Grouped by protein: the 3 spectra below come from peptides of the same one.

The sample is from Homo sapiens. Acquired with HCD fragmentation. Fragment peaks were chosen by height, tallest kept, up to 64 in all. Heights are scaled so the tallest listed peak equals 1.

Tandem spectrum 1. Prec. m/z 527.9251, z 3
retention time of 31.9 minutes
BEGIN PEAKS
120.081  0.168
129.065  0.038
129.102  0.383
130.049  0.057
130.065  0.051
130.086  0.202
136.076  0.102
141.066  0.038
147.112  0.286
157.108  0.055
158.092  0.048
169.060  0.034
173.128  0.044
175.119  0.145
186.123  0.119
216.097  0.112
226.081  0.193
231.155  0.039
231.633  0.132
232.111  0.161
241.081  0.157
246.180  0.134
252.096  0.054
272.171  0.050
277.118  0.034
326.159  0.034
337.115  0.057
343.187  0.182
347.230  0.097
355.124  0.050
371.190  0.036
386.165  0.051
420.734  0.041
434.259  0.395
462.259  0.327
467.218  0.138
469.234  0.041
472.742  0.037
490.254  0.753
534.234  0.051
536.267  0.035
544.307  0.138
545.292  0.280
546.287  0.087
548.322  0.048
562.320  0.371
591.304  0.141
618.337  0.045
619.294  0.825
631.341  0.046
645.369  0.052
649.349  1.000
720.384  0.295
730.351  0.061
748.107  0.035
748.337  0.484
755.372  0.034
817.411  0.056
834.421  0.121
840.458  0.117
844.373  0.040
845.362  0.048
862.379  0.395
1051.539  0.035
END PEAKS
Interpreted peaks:
147.112 y1 +K
246.180 y2 +V
347.230 y3 +T
434.259 y4 +S
562.320 y5 +Q
649.349 y6 +S
720.384 y7 +A
834.421 y8 +N
343.187 b2 +RW
490.254 b3 +F
619.294 b4 +E
748.337 b5 +E
862.379 b6 +N
467.218 b7++ +A
129.102 y1-H2O
130.086 y1-NH3
544.307 y5-H2O
545.292 y5-NH3
631.341 y6-H2O
326.159 b2-NH3
844.373 b6-H2O
845.362 b6-NH3
462.259 a3
591.304 a4
216.097 SQ internal
277.118 FE internal
120.081 imm F
ID: RWFEENASQSTVK
Match confidence: 99%
Close rivals: none found

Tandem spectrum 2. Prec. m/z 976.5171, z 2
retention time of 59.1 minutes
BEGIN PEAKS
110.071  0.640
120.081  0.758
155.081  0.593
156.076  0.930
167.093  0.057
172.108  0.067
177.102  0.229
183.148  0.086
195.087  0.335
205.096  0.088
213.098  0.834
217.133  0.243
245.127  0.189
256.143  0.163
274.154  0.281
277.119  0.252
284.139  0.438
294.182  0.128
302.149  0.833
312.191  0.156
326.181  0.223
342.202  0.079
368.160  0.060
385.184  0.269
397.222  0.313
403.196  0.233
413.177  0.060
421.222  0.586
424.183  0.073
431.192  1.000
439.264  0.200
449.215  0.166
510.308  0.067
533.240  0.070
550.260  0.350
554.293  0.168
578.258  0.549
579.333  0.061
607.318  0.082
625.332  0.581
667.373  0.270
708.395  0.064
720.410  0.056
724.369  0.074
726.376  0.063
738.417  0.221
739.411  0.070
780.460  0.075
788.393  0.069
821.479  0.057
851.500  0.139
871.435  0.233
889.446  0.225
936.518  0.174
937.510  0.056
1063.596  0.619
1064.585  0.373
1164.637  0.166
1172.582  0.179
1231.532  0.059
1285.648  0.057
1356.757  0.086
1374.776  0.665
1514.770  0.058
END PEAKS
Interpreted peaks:
156.076 y1 +H
213.098 y2 +G
326.181 y3 +L
439.264 y4 +L
554.293 y5 +D
667.373 y6 +L
780.460 y7 +I
1063.596 y9 +PW
1164.637 y10 +T
1374.776 y12 +PL
245.127 b2 +FP
302.149 b3 +G
449.215 b4 +F
578.258 b5 +E
788.393 b7 +PL
889.446 b8 +T
1172.582 b10 +PW
1285.648 b11 +I
195.087 y2-H2O
1356.757 y12-H2O
284.139 b3-H2O
871.435 b8-H2O
217.133 a2
274.154 a3
421.222 a4
550.260 a5
155.081 PG internal
177.102 GF-CO internal
205.096 GF internal
277.119 FE internal
294.182 PLT-H2O internal
312.191 PLT internal
342.202 ILD internal
385.184 TPW internal
397.222 PWI internal
431.192 PGFE internal
510.308 PWIL internal
625.332 PWILD internal
738.417 PWILDL internal
110.071 imm H
120.081 imm F
ID: FPGFEPLTPWILDLLGH
Match confidence: 99%
Close rivals: none found

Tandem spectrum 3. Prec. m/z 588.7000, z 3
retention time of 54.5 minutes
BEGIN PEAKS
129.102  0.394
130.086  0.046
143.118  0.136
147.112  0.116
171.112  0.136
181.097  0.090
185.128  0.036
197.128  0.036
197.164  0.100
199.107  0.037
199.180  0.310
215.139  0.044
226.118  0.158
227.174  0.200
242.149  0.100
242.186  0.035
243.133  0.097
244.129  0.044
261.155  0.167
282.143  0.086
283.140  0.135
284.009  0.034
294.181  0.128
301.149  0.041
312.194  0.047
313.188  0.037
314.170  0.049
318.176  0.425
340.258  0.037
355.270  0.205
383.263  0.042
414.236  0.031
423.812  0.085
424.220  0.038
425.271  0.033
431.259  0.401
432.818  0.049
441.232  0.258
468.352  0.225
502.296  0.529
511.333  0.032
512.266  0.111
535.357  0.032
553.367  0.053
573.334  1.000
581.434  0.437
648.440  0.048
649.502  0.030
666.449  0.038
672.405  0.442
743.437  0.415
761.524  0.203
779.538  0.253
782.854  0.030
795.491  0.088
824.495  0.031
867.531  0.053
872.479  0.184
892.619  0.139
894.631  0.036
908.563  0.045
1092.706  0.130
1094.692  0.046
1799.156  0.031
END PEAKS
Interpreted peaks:
147.112 y1 +K
261.155 y2 +N
318.176 y3 +G
431.259 y4 +L
502.296 y5 +A
573.334 y6 +A
672.405 y7 +V
743.437 y8 +A
872.479 y9 +E
227.174 b2 +IL
355.270 b3 +K
468.352 b4 +I
581.434 b5 +L
779.538 b7 +PT
892.619 b8 +L
511.333 b9++ +E
1092.706 b10 +A
129.102 y1-H2O
130.086 y1-NH3
244.129 y2-NH3
301.149 y3-NH3
414.236 y4-NH3
761.524 b7-H2O
199.180 a2
143.118 AV-CO internal
171.112 AV internal
181.097 PT-H2O internal
185.128 AL internal
197.128 TL-H2O internal
199.107 PT internal
215.139 TL internal
242.149 AVA internal
242.186 LK internal
243.133 LE internal
313.188 AVAA internal
314.170 LEA internal
425.271 ILPT internal
441.232 PTLE internal
512.266 PTLEA internal
ID: ILKILPTLEAVAALGNK
Match confidence: 99%
Close rivals: none found

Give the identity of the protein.
Interleukin enhancer-binding factor 2 (ILF2, Q12905).

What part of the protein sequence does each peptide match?
ILKILPTLEAVAALGNK (125-141), RWFEENASQSTVK (209-221), FPGFEPLTPWILDLLGH (234-250).

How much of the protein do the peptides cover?
The coverage comes to 47 of 390 residues, or 12%.